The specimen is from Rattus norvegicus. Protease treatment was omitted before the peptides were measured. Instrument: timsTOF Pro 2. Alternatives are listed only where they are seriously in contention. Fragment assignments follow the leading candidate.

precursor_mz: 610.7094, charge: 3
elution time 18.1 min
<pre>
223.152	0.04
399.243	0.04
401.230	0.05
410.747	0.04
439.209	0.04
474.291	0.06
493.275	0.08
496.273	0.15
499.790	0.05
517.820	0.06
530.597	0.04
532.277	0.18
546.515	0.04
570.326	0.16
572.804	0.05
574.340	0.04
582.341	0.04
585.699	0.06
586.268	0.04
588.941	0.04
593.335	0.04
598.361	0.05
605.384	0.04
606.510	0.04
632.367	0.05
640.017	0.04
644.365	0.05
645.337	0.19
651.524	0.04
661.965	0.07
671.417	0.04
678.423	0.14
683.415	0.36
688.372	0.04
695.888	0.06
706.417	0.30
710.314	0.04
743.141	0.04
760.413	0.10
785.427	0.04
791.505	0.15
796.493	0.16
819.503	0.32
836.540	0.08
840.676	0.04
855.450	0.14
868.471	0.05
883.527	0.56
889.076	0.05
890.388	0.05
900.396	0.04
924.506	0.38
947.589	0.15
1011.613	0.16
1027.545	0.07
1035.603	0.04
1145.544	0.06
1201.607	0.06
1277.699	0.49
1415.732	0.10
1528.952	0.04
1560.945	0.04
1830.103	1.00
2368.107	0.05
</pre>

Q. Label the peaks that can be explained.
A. 570.33 y5 | 683.42 y6 +I | 796.49 y7 +I | 883.53 y8 +S | 1011.61 y9 +K | 1560.95 y14 | 496.27 b4 | 593.34 b5 +P | 706.42 b6 +L | 819.50 b7 +L | 947.59 b8 +K | 474.29 b8(2+) | 517.82 b9(2+) +S | 574.34 b10(2+) +I | 678.42 a6 | 791.51 a7 | 1830.10 precursor

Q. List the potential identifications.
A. LRPEPLLKSIIQRPLG, confident

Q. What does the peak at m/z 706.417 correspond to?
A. Peak m/z 706.417 -> b6: the first 6 residues (LRPEPL), charge 1+.

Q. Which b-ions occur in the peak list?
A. b4, b5, b6, b7, b8, b9 and b10.

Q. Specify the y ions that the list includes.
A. y5, y6, y7, y8, y9 and y14.

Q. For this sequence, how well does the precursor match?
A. From the calculated m/z, 610.7156, an error of -10.2 ppm follows.